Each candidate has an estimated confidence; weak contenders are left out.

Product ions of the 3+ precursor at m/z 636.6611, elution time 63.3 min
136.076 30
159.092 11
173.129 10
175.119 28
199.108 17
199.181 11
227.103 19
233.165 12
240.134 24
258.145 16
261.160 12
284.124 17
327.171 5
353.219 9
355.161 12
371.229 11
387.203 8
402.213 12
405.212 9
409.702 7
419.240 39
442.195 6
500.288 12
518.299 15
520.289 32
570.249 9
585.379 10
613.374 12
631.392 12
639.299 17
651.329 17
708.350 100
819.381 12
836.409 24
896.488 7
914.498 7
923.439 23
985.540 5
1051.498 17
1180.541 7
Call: EKFILPEGASQGMTPFR (99%)
Calculated monoisotopic mass: 1906.9611 Da
Precursor error: +0.2 ppm
Matched intensity: 84%
Cleavages seen: 14 of 16
Source protein: Microtubule-actin cross-linking factor 1, isoforms 6/7 (Macf1, Q69ZZ9)
Position in protein: 3117-3133
Observed mass: 1906.961 Da
Annotation: y(6) (708.35) | y(3) (419.24) | y(4) (520.29) | y(1) (175.12) | b(2)-H2O (240.13) | y(7) (836.41) | y(8) (923.44) | int(PE) (227.10) | int(PEG) (284.12) | y(12)++ (639.30) | y(5) (651.33) | y(10) (1051.50) | int(TP) (199.11) | b(2) (258.15) | b(4) (518.30) | b(5)-H2O (613.37) | int(FI-CO) (233.17) | int(FI) (261.16) | b(4)-H2O (500.29) | int(PEGA) (355.16) | y(7)-NH3 (819.38) | y(3)-NH3 (402.21) | int(PEGASQ) (570.25) | b(3) (405.21) | b(3)-H2O (387.20) | y(11) (1180.54) | y(7)-H2O++ (409.70) | b(8) (914.50) | b(8)-H2O (896.49) | int(PEGAS) (442.20) | b(9) (985.54)

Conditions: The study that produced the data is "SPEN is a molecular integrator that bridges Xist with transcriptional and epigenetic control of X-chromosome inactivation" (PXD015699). Taxon: Mus musculus. Experimental condition: material: nuclear extract; extract: GFP-trap immunoprecipitate. The peptides result from digestion with trypsin. The fragmentation method was HCD, and the measurements were made on Q Exactive HF-X.